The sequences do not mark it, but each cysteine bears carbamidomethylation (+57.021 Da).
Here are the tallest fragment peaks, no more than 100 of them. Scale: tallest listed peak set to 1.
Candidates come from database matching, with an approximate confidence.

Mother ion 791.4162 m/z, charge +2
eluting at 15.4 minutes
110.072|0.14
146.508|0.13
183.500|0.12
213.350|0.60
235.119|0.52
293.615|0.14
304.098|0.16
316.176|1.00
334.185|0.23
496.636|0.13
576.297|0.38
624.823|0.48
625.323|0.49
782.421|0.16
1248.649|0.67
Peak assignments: 576.297: y10^2, 1248.649: y11, 624.823: y11^2, 235.119: b2, 334.185: b3, 316.176: b3-H2O, 110.072: immonium H, 625.323: y11^2+i
Peptide call: HPVPPPAQNQNQVR
Confidence: 0.60

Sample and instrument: Origin (species): Homo sapiens. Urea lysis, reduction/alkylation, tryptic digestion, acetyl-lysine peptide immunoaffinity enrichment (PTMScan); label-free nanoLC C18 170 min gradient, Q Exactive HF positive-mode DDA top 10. Sample conditions: strain: SGBS; material: differentiating adipocytes (cells); treatment: adipogenic differentiation; extract: acetyl-lysine immunoaffinity enriched peptides. The digest was prepared with trypsin. The instrument used was Q Exactive HF.